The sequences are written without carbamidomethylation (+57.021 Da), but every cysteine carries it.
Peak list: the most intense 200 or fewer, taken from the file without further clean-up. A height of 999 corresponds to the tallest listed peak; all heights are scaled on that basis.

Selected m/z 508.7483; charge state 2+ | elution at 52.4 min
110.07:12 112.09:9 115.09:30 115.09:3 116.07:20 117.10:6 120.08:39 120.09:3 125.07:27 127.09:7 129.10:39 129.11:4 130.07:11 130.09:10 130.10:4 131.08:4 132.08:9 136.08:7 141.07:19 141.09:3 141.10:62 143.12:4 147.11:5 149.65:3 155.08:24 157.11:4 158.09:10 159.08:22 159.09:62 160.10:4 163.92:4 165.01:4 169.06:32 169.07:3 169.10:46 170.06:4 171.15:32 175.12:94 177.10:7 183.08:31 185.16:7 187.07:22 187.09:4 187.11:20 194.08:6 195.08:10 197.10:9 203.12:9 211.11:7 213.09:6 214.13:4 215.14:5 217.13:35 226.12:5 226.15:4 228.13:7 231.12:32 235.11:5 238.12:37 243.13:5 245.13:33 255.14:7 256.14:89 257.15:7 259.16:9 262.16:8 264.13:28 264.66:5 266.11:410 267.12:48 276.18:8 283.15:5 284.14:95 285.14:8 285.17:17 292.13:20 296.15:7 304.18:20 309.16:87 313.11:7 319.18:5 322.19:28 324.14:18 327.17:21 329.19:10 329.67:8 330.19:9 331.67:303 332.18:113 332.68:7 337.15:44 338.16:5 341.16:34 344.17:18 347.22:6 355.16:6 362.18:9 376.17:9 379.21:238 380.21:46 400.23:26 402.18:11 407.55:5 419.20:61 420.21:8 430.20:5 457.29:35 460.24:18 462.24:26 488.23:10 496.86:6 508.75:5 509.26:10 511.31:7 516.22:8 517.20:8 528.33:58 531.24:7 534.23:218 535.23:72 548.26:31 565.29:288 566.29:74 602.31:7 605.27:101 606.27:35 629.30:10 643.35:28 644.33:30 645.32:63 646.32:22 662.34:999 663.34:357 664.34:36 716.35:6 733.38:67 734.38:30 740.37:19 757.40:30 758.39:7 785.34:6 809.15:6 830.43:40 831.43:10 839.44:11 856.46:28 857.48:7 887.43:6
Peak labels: y1 +R (175.12), y2 +F (322.19), y3 +G (379.21), y4 +W (565.29), y4^2+ (283.15), y5 +P (662.34), y5^2+ (331.67), y6 +A (733.38), y7 +P (830.43), b2 +EG (187.07), b4 +PA (355.16), y1-18 (157.11), y1-17 (158.09), y2-18 (304.18), y3-17 (362.18), y4-17 (548.26), y5-17 (645.32), y6-17 (716.35), b2-18 (169.06), b3-18 (266.11), b4-18 (337.15), a2 (159.08), a4 (327.17), precursor^2+ (508.75), GP-28 internal (127.09), PA-28 internal (141.10), GP internal (155.08), PA internal (169.10), GPA internal (226.12), PW-28 internal (256.14), PW internal (284.14), PWG internal (341.16), PWGF internal (488.23), imm. R-17 (112.09), imm. F (120.08), imm. W (159.09), imm. W iso1 (160.10), PW-28 internal iso1 (257.15), b3-18 iso1 (267.12), y5^2+ iso1 (332.18), y5^2+ iso2 (332.68), b4-18 iso1 (338.16), y3 iso1 (380.21), y4 iso1 (566.29), y5-17 iso1 (646.32), y5 iso1 (663.34), y5 iso2 (664.34), y6 iso1 (734.38), y7 iso1 (831.43)
Best candidate: EGPAPWGFR
Confidence in the match: 0.99
Formula: C48H65N13O12; Calculated monoisotopic mass: 1015.4876 Da; Precursor mass error: -5.4 ppm; Protein match: PDZ and LIM domain protein 7 (PDLIM7, Q9NR12); Protein positions: 9-17; Organism: Homo sapiens; Order taken from the database: E1-G2

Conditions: Organism(s): Homo sapiens. For these spectra the fragmentation method was HCD.